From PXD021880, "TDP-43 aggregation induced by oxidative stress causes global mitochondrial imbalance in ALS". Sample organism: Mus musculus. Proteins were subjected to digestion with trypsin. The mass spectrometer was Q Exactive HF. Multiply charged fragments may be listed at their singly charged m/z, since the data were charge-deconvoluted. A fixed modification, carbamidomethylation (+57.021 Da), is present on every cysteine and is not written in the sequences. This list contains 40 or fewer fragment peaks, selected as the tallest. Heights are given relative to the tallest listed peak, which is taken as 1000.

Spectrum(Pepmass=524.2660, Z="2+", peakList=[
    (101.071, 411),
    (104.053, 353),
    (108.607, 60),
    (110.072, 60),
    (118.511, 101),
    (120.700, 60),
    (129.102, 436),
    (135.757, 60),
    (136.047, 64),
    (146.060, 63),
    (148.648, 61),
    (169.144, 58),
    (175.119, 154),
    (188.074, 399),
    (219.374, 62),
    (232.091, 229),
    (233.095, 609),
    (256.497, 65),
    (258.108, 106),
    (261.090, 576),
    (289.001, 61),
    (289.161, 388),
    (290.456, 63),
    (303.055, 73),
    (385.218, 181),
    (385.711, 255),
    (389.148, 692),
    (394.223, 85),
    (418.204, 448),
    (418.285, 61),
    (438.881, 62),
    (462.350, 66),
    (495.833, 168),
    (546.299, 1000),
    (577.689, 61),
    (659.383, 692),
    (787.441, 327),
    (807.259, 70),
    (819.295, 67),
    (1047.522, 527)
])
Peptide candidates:
1) MEQIKENR (confident, 99%)
Molecular formula: C42H74N14O15S | Calculated mass: 1046.5179 Da | Source protein: Stathmin-2 (Stmn2, P55821) | Residues: 139-146 | Protein's organism: Mus musculus | Precursor neutral mass: 1046.517 Da
Ions assigned: 175.119 -> y1, 289.161 -> y2, 418.204 -> y3, 546.299 -> y4, 659.383 -> y5, 787.441 -> y6, 394.223 -> y6^2+, 261.090 -> b2, 389.148 -> b3, 385.218 -> y6-H2O^2+, 385.711 -> y6-NH3^2+, 233.095 -> a2, 1047.522 -> parent, 258.108 -> int(EQ), 101.071 -> Q immonium, 104.053 -> M immonium